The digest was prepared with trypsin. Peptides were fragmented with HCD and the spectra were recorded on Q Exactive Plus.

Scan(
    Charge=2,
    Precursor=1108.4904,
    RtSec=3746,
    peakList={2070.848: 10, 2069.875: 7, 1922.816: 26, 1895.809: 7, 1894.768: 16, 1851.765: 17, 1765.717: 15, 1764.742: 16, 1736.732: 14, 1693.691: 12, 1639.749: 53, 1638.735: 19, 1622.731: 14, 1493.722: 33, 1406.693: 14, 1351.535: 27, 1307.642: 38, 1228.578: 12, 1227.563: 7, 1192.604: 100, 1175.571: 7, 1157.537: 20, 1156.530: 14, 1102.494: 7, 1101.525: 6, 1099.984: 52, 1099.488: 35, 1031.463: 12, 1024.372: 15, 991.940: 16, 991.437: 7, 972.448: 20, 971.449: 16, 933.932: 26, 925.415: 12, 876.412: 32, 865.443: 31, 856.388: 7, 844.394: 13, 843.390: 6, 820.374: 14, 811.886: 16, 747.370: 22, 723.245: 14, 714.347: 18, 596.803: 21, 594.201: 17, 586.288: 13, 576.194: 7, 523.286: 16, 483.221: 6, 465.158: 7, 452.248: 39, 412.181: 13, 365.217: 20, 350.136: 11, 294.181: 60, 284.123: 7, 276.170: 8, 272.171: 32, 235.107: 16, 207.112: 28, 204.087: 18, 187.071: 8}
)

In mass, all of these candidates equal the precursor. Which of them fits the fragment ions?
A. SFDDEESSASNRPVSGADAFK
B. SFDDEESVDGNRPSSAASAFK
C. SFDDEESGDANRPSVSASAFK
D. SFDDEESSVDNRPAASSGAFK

SFDDEESVDGNRPSSAASAFK, option B.

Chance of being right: 0.99
Fragment matches: 207.112 = a2, 235.107 = b2, 276.170 = y2-H2O, 294.181 = y2, 350.136 = b3, 365.217 = y3, 452.248 = y4, 465.158 = b4, 523.286 = y5, 576.194 = b5-H2O, 594.201 = b5, 596.803 = y12++, 723.245 = b6, 747.370 = y15++, 811.886 = y16++, 865.443 = y9, 876.412 = y17++, 925.415 = y18-NH3++, 933.932 = y18++, 991.437 = y19++, 1024.372 = b9, 1099.488 = prec-H2O++, 1099.984 = prec-NH3++, 1175.571 = y12-NH3, 1192.604 = y12, 1307.642 = y13, 1351.535 = b12, 1406.693 = y14, 1493.722 = y15, 1693.691 = b16, 1736.732 = a17, 1764.742 = b17, 1851.765 = b18, 1922.816 = b19, 2069.875 = b20